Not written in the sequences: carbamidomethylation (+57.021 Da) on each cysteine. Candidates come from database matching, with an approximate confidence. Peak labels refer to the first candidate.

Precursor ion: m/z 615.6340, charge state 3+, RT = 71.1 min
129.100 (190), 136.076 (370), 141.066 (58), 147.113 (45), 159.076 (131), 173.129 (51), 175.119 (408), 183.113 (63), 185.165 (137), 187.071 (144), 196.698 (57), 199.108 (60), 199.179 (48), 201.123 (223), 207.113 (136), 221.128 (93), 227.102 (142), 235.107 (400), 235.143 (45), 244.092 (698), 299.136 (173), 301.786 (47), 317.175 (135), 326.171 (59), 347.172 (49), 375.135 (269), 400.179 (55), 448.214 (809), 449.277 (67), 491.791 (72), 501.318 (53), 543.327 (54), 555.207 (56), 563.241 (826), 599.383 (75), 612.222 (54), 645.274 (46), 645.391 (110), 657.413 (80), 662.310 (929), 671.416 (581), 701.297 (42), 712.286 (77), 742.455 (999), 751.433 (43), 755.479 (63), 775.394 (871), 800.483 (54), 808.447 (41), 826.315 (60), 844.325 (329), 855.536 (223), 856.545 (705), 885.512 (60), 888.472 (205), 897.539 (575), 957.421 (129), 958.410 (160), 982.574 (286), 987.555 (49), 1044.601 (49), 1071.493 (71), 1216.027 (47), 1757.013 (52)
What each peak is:
175.12	y1 +R
347.17	y3 +GD
448.21	y4 +T
563.24	y5 +D
662.31	y6 +V
775.39	y7 +L
888.47	y8 +L
844.33	b8
957.42	b9 +L
645.27	y6-17
555.21	b5-18
612.22	b6-18
712.29	b7-17
826.32	b8-18
Best match: EADEQGVDLLLVDTGDR
ID confidence: firm, 99%
PTMs: none
Formula: C76H125N21O32
Precursor mass error: +0.1 ppm
Measured neutral mass: 1843.880 Da
Order taken from the database: E1-D8, G15-D16
Another precursor seems to contribute: DAGMIAGLNVLR/2 at m/z 615.34, with b2 187.07, b3 244.09, b4 375.14, y4 501.32, y6 671.42, y7 742.46, y8 855.54

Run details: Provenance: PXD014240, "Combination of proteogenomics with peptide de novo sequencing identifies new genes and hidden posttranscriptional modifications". The sample analysed here came from Sordaria macrospora. The proteins underwent trypsin digestion.